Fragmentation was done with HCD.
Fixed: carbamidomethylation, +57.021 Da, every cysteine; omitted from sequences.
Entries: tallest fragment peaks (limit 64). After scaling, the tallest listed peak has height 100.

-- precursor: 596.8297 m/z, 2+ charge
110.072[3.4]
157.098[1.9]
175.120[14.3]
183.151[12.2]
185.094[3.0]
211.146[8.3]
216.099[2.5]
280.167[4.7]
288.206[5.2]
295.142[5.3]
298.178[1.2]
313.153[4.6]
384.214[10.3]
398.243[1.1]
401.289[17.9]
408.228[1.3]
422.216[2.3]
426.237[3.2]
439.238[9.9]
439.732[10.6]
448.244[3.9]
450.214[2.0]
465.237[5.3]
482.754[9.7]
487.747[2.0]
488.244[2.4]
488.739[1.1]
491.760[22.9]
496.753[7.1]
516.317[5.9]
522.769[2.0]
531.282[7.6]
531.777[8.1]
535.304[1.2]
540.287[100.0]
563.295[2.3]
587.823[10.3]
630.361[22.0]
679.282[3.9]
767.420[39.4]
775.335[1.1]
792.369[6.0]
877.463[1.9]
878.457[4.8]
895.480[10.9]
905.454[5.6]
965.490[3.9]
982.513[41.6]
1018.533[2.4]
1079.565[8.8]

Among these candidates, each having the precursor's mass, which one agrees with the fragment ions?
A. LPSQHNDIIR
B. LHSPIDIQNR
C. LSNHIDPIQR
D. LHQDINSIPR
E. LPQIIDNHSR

Which one? A, LPSQHNDIIR.

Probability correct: 99%
Labelled peaks: 540.287 (y(9)++), 982.513 (y(8)), 767.420 (y(6)), 491.760 (y(8)++), 630.361 (y(5)), 401.289 (y(3)), 175.120 (y(1)), 183.151 (a(2)), 895.480 (y(7)), 439.732 (y(7)-NH3++), 384.214 (y(6)++), 587.823 (prec-H2O++), 439.238 (y(7)-H2O++), 482.754 (y(8)-H2O++), 1079.565 (y(9)), 211.146 (b(2)), 531.777 (y(9)-NH3++), 531.282 (y(9)-H2O++), 792.369 (b(7)), 516.317 (y(4)), 905.454 (b(8)), 295.142 (PSQ-H2O internal), 288.206 (y(2)), 878.457 (y(7)-NH3), 280.167 (b(3)-H2O), 313.153 (PSQ internal), 448.244 (y(7)++), 679.282 (PSQHND internal), 965.490 (y(8)-NH3), 110.072 (imm H), 426.237 (b(4)), 185.094 (PS internal), 216.099 (SQ internal), 1018.533 (b(9)), 563.295 (b(5)), 450.214 (PSQH internal), 877.463 (y(7)-H2O), 157.098 (PS-CO internal), 408.228 (b(4)-H2O), 298.178 (b(3)), 535.304 (a(5)), 398.243 (a(4)), 775.335 (b(7)-NH3)